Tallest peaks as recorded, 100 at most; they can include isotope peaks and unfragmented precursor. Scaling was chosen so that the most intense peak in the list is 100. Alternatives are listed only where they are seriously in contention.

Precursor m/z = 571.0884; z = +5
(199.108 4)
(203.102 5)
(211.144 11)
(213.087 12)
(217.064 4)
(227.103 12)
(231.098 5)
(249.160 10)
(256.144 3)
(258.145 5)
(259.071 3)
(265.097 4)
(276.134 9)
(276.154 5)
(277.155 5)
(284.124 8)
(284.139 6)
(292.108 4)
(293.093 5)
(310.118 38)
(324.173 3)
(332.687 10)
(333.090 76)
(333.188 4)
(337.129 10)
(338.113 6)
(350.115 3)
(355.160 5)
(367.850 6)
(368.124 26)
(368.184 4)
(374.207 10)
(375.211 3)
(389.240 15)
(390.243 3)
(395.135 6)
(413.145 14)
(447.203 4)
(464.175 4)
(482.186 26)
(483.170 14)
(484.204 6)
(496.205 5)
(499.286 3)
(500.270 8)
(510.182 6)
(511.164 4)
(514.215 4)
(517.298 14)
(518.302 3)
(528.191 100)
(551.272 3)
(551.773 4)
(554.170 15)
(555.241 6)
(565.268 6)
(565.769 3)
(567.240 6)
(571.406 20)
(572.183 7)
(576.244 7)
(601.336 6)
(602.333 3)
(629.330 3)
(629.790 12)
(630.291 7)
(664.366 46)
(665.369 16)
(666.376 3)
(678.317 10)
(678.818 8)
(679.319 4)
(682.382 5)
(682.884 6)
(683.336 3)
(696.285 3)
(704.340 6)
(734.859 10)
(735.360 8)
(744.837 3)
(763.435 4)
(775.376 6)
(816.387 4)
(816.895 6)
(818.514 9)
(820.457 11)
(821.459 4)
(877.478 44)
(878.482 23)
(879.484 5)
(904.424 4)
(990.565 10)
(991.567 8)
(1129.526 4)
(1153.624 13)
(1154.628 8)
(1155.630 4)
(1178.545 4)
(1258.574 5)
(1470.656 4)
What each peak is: 276.15: y(2) +EK, 389.24: y(3) +L, 517.30: y(4) +Q, 664.37: y(5) +F, 332.69: y(5)++, 763.44: y(6) +V, 820.46: y(7) +G, 877.48: y(8) +G, 990.57: y(9) +L, 1153.62: y(10) +Y, 682.38: y(12)++ +PI, 231.10: b(2) +ET, 514.22: b(5) +PEG, 744.84: b(13)++, 258.15: y(2)-H2O, 499.29: y(4)-H2O, 500.27: y(4)-NH3, 324.17: y(5)-NH3++, 213.09: b(2)-H2O, 496.21: b(5)-H2O, 567.24: b(6)-H2O, 696.29: b(7)-H2O, 1178.55: b(11)-H2O, 1470.66: b(13)-H2O, 203.10: a(2), 284.12: internal-PEG, 355.16: internal-PEGA, 374.21: internal-PIY, 447.20: internal-PWY, 484.20: internal-PEGAE, 555.24: internal-PEGAEA, 576.24: internal-PWYE, 601.34: internal-PIYLGG, 333.19: y(5)++ M+1, 375.21: internal-PIY M+1, 390.24: y(3) M+1, 518.30: y(4) M+1, 665.37: y(5) M+1, 666.38: y(5) M+2, 682.88: y(12)++ M+1, 821.46: y(7) M+1, 878.48: y(8) M+1, 879.48: y(8) M+2, 991.57: y(9) M+1, 1154.63: y(10) M+1, 1155.63: y(10) M+2
Ranked matches:
  ETPEGAEAKPWYEPIYLGGVFQLEK 99%
Modified residues: none
Molecular formula: C134H195N29O40
Monoisotopic mass: 2850.4116 Da
Error: -2.1 ppm
Explained intensity: 40%
Backbone bonds with an ion: 12 of 24
Residues the ladder does not order: E1-T2, P3-G5, A6-E13, P14-I15, E24-K25

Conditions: Sampled organism(s): Homo sapiens. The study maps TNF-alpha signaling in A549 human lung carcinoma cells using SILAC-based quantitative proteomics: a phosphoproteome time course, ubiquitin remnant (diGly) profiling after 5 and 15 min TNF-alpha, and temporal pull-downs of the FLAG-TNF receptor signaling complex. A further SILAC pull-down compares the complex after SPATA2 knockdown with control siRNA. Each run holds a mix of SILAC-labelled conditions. Sample details: strain: A549; material: cells; treatment: TNF-alpha; extract: FLAG-TNF receptor complex pull-down, in-gel digestion; method: SILAC labelling; fraction: 8. Proteins were proteolysed with trypsin. Fragmentation technique: HCD.